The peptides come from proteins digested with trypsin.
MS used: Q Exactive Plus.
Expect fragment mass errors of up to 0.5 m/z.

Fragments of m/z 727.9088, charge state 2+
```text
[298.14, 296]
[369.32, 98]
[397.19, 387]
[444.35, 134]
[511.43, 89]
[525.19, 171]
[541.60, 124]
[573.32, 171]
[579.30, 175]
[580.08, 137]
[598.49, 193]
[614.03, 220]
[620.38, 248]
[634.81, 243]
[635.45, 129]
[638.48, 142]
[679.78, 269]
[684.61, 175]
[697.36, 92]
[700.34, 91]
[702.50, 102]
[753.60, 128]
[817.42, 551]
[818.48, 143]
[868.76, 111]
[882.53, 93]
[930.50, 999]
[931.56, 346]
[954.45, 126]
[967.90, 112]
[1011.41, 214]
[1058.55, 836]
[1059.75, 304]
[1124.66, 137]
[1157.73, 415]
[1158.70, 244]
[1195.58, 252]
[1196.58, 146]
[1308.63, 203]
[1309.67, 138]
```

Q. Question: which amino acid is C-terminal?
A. Residue: lysine (K).

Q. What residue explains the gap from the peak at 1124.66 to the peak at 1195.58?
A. The gap comes to 70.92. The residue that fits is alanine (A), residue mass 71.04.

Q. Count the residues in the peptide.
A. Residue count: 13.

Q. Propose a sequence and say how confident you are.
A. PAEVKIDEELALK
Chance of being right: 0.99
Runners-up: -

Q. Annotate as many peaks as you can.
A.
930.50: y8
1058.55: y9
817.42: y7
1157.73: y10
397.19: b4
931.56: y8 M+1
298.14: b3
1195.58: b11
620.38: b6-H2O
1158.70: y10 M+1
634.81: y11-H2O(2+)
1011.41: b9
1308.63: b12
598.49: b11(2+)
579.30: y10(2+)
525.19: b5
573.32: y5
1196.58: b11 M+1
818.48: y7 M+1
638.48: b6
1309.67: b12 M+1
1124.66: b10
444.35: y4
702.50: y6
882.53: b8

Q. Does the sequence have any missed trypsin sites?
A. The enzyme failed to cut after K5, giving a count of 1.

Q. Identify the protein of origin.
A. Small ribosomal subunit protein bS16 (rpsP, P21474), residues 46 to 58.

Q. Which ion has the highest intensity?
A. The peak at m/z 930.50 is assigned to y8, which represents the last 8 residues (IDEELALK), charge 1+.

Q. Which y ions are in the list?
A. y4, y5, y6, y7, y8, y9 and y10.